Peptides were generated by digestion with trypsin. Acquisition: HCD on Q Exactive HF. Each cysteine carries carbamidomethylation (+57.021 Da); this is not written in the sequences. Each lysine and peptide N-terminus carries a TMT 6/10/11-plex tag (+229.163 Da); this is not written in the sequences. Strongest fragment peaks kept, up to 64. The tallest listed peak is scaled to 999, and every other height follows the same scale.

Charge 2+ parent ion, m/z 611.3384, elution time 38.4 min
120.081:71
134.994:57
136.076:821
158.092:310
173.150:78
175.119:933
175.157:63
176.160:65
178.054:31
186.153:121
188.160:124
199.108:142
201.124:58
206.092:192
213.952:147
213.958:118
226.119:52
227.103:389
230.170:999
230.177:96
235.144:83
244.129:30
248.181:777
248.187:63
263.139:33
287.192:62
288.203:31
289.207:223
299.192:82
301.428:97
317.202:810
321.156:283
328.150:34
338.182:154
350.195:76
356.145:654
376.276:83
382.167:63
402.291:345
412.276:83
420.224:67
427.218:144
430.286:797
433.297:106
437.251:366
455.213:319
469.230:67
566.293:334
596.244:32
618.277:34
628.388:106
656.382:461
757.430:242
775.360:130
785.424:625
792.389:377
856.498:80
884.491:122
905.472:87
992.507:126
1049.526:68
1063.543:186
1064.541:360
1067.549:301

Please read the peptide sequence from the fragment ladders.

The precursor's neutral mass is 1220.662 Da, given m/z 611.3384 and charge 2+.

Series: y; read from: C-terminus; start: water plus a proton (19.018):
y1 175.119: +156.101 = R
y2 338.182: +163.063 = Y
y3 437.251: +99.069 = V
y4 566.293: +129.042 = E
y6 792.389: +226.096 = a gap (could be E + P, in either order)
y7 905.472: +113.083 = L/I
Step from the final y ion to the whole peptide (MH+): 316.20 = S with the terminal +229.16

From the N-terminus, the b series, with one proton (1.007) as its origin:
b1 317.202: +316.195 = S with the terminal +229.16
b2 430.286: +113.084 = L/I
b4 656.382: +226.096 = a gap (could be E + P, in either order)
b5 785.424: +129.042 = E
b6 884.491: +99.067 = V
Last b ion to whole peptide (MH+, less water): 319.17 = a gap (could be R + Y, in either order)

These singly charged ions give only part of the sequence: SL(226.096 Da)EVYR. I and L are not distinguished.

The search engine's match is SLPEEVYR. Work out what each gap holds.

226.096 Da is PE, whose residues add up to 226.095.
The peptide's calculated mass is 1220.660 Da.

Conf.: 0.99
Explained peaks: 230.170 is tag ion, 175.119 is y1, 136.076 is imm Y, 317.202 is b1, 430.286 is b2, 356.145 is int(PEE), 785.424 is b5, 656.382 is b4, 227.103 is int(PE), 792.389 is y6, 437.251 is y3, 402.291 is a2, 566.293 is y4, 455.213 is int(PEEV), 158.092 is y1-NH3, 321.156 is y2-NH3, 757.430 is a5, 289.207 is a1, 338.182 is y2, 199.108 is int(PE-CO), 775.360 is y6-NH3, 884.491 is b6, 628.388 is a4, 905.472 is y7, 412.276 is b2-H2O, 235.144 is int(VY-CO), 856.498 is a6, 469.230 is int(LPEE), 420.224 is y3-NH3, 618.277 is int(PEEVY), 263.139 is int(VY)